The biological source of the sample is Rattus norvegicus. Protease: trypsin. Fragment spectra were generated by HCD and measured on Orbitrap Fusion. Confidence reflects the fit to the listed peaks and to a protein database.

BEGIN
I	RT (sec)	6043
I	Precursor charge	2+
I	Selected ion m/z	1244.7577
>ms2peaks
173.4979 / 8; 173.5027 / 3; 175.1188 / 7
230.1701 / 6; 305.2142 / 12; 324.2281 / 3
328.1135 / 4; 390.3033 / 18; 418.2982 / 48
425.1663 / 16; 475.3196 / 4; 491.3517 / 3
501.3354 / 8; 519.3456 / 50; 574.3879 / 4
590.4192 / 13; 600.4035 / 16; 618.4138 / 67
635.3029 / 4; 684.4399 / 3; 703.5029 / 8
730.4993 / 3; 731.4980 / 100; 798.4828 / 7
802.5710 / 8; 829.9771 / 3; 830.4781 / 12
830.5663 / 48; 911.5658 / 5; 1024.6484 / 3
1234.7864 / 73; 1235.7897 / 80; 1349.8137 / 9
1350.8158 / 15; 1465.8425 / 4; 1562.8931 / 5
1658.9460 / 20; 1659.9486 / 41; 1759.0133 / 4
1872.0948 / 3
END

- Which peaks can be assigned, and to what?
  731.4980 is b4, 1235.7897 is y12 13C, 1234.7864 is y12, 618.4138 is b3, 519.3456 is b2, 830.5663 is b5, 418.2982 is b1, 1658.9460 is y16, 390.3033 is a1, 425.1663 is internal-PPDD, 600.4035 is b3-H2O, 1350.8158 is y13 13C, 590.4192 is a3, 305.2142 is tag ion, 1349.8137 is y13, 703.5029 is a4, 802.5710 is a5, 501.3354 is b2-H2O, 175.1188 is y1, 798.4828 is y8, 911.5658 is y9, 328.1135 is internal-PDD, 635.3029 is internal-PPDDPI, 829.9771 is y16^2, 684.4399 is y6, 1024.6484 is y10, 491.3517 is a2, 324.2281 is internal-PII

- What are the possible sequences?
  1. (tmtpro)-LTVLVPPDDPIILGGPVISLR [very strong, 99%]

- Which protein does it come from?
  Kirre like nephrin family adhesion molecule 3 (Kirrel3, A0A8I5ZQV3), residues 141 to 161 (not unique: other genes encoding it, 1).

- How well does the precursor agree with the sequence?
  Theory gives m/z 1244.7573; the error is then +0.3 ppm.